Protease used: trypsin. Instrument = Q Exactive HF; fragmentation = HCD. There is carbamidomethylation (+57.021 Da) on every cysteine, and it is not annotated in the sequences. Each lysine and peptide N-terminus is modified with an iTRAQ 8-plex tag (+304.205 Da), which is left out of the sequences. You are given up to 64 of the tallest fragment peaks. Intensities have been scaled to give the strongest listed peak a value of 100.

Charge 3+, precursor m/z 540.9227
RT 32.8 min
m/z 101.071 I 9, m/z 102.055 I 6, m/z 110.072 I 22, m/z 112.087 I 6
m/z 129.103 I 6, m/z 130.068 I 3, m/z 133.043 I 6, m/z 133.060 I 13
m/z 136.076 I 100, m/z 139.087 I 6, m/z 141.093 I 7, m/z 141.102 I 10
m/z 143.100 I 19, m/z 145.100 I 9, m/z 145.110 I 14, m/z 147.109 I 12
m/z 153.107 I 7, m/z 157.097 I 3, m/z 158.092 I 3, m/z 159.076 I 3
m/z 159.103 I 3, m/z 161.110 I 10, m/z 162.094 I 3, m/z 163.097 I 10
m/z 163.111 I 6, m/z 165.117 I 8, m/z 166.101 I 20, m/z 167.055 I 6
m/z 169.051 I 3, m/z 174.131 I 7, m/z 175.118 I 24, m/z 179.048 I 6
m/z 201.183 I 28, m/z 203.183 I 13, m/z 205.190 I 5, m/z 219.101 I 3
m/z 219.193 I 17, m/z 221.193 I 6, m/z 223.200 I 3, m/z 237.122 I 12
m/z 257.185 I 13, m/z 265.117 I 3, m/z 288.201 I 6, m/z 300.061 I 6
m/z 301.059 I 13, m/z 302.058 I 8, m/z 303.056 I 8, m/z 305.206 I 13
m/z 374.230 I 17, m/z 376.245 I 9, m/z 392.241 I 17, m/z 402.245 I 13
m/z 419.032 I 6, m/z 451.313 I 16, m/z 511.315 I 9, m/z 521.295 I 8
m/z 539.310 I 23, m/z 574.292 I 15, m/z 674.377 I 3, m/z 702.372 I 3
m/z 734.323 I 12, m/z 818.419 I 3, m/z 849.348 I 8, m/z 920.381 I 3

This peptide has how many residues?
A total of 11 residues.

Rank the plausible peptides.
1) SFYANCGDNIR (confidence 0.99)

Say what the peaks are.
112.087: Imm-R-NH3, 133.043: Imm-C(cam), 136.076: Imm-Y, 158.092: y(1)-NH3, 175.118: y(1), 288.201: y(2), 392.241: b(1), 402.245: y(3), 511.315: a(2), 521.295: b(2)-H2O, 539.310: b(2), 574.292: y(5), 674.377: a(3), 702.372: b(3), 734.323: y(6)

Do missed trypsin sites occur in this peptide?
No site was missed.